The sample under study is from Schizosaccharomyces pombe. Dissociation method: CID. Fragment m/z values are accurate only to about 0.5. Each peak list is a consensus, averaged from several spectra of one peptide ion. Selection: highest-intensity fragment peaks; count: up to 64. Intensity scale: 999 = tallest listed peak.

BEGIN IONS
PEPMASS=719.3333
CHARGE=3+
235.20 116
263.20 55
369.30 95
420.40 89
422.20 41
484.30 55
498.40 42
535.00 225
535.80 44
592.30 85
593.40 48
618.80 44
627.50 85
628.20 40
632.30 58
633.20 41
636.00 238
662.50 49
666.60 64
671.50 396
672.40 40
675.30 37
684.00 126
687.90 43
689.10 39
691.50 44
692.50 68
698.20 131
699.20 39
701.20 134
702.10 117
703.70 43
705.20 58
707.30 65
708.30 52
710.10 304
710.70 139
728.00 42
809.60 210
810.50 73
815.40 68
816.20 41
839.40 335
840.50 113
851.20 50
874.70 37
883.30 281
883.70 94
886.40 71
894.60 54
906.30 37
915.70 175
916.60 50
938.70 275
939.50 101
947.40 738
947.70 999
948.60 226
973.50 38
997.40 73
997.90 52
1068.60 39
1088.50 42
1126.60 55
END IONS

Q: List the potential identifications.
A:
#1 YVEM(ox)YLASDTKPDEEPPR | confident

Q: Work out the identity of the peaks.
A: 235.20 [a2], 263.20 [b2], 369.30 [y3], 420.40 [y7++], 484.30 [y8++], 498.40 [y4], 535.00 [y9++], 592.30 [y10++], 627.50 [y5 or y11-NH3++], 636.00 [y11++], 671.50 [y12++], 728.00 [y13++], 809.60 [y14++], 815.40 [b6], 839.40 [y7], 840.50 [y7 isotope], 883.30 [y15++], 886.40 [b7], 894.60 [b15++], 938.70 [y16-H2O++], 947.70 [y16++], 973.50 [b8], 1068.60 [y9], 1088.50 [b9]

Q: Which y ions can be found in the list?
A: y3, y4, y7, y8, y9, y10, y11, y12, y13, y14, y15 and y16.

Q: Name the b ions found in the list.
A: b2, b6, b7, b8, b9 and b15.

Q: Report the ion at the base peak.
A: Ion: y16++. m/z: 947.70. Corresponds to the last 16 residues (EMYLASDTKPDEEPPR), charge 2+.

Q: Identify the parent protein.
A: DNA topoisomerase 2 (top2, P08096), residues 316 to 333.